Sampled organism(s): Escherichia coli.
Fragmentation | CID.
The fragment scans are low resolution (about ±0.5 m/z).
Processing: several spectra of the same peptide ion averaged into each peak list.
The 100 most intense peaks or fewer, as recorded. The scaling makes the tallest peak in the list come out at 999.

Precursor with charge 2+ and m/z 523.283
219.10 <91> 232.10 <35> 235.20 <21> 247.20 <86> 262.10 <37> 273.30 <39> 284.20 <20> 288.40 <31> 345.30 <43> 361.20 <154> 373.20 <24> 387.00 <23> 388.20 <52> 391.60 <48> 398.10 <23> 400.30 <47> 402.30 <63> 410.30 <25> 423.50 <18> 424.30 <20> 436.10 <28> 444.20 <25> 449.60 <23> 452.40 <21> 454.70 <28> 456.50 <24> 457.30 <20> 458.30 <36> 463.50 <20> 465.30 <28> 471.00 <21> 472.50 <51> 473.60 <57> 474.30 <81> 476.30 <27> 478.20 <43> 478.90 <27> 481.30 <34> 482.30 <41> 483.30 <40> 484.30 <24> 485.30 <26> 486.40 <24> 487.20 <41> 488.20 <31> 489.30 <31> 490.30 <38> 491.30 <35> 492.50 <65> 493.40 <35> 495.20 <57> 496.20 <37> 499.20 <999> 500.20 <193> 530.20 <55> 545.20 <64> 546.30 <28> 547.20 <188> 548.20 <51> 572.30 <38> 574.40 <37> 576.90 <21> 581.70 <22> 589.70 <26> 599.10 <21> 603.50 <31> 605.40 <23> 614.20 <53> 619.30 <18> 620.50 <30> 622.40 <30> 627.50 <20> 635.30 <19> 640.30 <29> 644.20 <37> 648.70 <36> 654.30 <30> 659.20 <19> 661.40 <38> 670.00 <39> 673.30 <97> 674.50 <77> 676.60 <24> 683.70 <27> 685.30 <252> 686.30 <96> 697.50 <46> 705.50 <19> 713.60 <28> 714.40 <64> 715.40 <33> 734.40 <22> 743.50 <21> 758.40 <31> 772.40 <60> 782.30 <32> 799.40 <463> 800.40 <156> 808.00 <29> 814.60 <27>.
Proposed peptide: VFNWPGLGR (prob. 99%)
Calculated monoisotopic mass: 1044.5505 Da
Intensity explained: 51%
Backbone bonds with an ion: 6 of 8
From protein: Glutathione transport system permease protein GsiC (gsiC, P75798)
Position in protein: 252-260
Species: Escherichia coli
Residues whose order the peaks leave open: V1-F2, G8-R9
Fragment ions: 232.10 = y2 | 345.30 = y3 | 402.30 = y4 | 499.20 = y5 | 685.30 = y6 | 799.40 = y7 | 247.20 = b2 | 361.20 = b3 | 547.20 = b4 | 219.10 = a2 | 673.30 = a6 | 500.20 = y5 M+1 | 548.20 = b4 M+1 | 686.30 = y6 M+1 | 800.40 = y7 M+1